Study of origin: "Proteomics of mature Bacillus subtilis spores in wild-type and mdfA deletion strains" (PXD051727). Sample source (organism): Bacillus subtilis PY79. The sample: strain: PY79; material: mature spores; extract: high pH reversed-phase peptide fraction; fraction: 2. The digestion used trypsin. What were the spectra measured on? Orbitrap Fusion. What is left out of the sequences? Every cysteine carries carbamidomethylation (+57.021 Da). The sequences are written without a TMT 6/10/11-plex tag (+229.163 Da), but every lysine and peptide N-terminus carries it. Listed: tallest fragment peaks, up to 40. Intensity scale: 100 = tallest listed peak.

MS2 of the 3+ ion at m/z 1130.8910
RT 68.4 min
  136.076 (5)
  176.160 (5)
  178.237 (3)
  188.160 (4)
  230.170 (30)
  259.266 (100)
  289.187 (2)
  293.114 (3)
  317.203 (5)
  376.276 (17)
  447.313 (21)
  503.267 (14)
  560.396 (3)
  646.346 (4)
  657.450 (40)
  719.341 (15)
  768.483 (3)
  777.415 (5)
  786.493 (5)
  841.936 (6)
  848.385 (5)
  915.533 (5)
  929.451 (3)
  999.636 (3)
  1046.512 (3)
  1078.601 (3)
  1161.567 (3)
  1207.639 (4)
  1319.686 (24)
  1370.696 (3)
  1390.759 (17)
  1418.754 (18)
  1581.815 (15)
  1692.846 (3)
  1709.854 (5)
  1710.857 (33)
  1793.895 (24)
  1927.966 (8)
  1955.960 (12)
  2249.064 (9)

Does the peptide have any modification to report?
Yes, the following: oxidation on M12.

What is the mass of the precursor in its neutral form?
From (m/z − 1.00728) × 3 we get 3389.651 Da.

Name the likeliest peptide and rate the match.
SADTDEKNVYEM[Oxidation]YYEYEEPIAK
Estimated probability: 99%
Other possibilities: none

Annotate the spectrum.
136.076  imm. Y
230.170  cleaved tag
293.114  YE internal
317.203  b1
376.276  y1
447.313  y2
503.267  b3
560.396  y3
657.450  y4
719.341  b5
768.483  y5-18
786.493  y5
848.385  b6
915.533  y6
929.451  b12(2+)
1078.601  y7
1207.639  y8
1319.686  b8
1370.696  y9
1390.759  a9
1418.754  b9
1581.815  b10
1692.846  b11-18
1710.857  b11
1793.895  b12-64
2249.064  b15-64

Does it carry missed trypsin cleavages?
After K7; 1 in total.

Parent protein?
Uncharacterized protein YdcI (ydcI, O31489), residues 199 to 220.

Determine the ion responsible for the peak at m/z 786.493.
You are looking at y5 at m/z 786.493, which corresponds to the last 5 residues (EPIAK), charge 1+.

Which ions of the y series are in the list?
y1, y2, y3, y4, y5, y6, y7, y8 and y9.